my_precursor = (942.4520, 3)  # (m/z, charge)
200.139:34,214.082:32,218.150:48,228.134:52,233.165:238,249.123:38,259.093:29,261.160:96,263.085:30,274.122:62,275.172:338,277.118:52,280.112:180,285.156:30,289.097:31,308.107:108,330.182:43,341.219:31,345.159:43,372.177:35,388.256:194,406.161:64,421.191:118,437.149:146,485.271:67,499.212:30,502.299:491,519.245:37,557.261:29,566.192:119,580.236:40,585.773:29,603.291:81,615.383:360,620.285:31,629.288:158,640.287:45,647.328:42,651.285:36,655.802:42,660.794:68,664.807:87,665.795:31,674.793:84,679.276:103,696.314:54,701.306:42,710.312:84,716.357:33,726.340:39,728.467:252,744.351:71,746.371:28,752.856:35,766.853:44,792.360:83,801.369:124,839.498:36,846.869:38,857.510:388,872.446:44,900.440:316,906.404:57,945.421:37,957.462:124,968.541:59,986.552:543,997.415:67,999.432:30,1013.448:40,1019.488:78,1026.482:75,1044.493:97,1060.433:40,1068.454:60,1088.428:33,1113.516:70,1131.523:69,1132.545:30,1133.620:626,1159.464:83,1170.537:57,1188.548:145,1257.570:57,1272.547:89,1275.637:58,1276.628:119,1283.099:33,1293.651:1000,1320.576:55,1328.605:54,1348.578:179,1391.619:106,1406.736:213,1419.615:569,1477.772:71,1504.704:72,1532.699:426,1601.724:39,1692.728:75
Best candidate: FLC(+57.02)VSHGVGSSGC(+57.02)AIC(+57.02)FEELINIGAK - 99%
Molecular formula: C122H193N33O38S3 | Monoisotopic mass: 2824.3346 Da | Mass error: -0.2 ppm | Explained intensity: 84% | Cleavages seen: 21 of 25 | Measured neutral mass: 2824.334 Da | Order not fixed by the main ion series: F1-L2, V4-H6, A25-K26
Fragment matches: 200.14 [y2-H2O], 218.15 [y2], 228.13 [int(IN)], 233.17 [a2], 249.12 [int(FE-CO)], 259.09 [int(EE)], 261.16 [b2], 274.12 [int(LC(+57.02))], 275.17 [y3], 277.12 [int(FE)], 280.11 [int(C(+57.02)F-CO)], 285.16 [int(NIG)], 289.10 [int(GC(+57.02)A)], 308.11 [int(C(+57.02)F)], 341.22 [int(LIN)], 345.16 [int(C(+57.02)AI)], 372.18 [int(EEL)], 388.26 [y4], 406.16 [int(FEE)], 421.19 [b3], 437.15 [int(C(+57.02)FE)], 485.27 [y5-NH3], 502.30 [y5], 519.25 [int(FEEL)], 557.26 [b11-H2O^2], 566.19 [int(C(+57.02)FEE)], 585.77 [b12-H2O^2], 615.38 [y6], 647.33 [y11^2], 674.79 [b13^2], 701.31 [b14-H2O^2], 710.31 [b14^2], 716.36 [a6], 726.34 [b6-H2O], 728.47 [y7], 744.35 [b6], 766.85 [b15^2], 801.37 [b7], 839.50 [y8-H2O], 846.87 [b16^2], 857.51 [y8], 872.45 [a8], 900.44 [b8], 957.46 [b9], 968.54 [y9-H2O], 986.55 [y9], 1026.48 [b10-H2O], 1044.49 [b10], 1113.52 [b11-H2O], 1131.52 [b11], 1132.55 [b11 isotope], 1133.62 [y10], 1170.54 [b12-H2O], 1188.55 [b12], 1275.64 [y11-H2O], 1276.63 [y11-NH3], 1283.10 [y24^2], 1293.65 [y11], 1320.58 [a13], 1348.58 [b13], 1391.62 [a14], 1406.74 [y12], 1419.62 [b14], 1477.77 [y13], 1504.70 [a15], 1532.70 [b15], 1692.73 [b16]

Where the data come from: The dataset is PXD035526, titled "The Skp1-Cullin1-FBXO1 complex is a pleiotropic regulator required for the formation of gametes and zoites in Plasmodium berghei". Derived from Plasmodium berghei anka. The sample: strain: ANKA; extract: anti-HA co-immunoprecipitation.